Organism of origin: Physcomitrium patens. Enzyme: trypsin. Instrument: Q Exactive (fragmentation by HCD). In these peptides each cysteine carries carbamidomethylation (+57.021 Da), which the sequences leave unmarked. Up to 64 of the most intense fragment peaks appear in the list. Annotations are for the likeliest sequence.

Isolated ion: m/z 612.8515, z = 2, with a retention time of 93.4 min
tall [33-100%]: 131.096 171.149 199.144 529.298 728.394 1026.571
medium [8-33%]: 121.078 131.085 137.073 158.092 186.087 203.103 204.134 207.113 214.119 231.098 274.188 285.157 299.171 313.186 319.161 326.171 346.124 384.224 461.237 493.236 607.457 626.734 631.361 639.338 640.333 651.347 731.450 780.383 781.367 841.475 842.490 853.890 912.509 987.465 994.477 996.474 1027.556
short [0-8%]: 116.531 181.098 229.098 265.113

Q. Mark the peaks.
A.
204.134 → y2
319.161 → y3
529.298 → y5
728.394 → y7
841.475 → y8
912.509 → y9
199.144 → b2
313.186 → b3
384.224 → b4
640.333 → y6-NH3
171.149 → a2
158.092 → internal-NA-CO
186.087 → internal-NA
214.119 → internal-VN
285.157 → internal-VNA
299.171 → internal-NAL
326.171 → internal-PID

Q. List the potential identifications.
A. VVNALAQPIDGK (confidence 99%)

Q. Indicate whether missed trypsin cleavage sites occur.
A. No, none.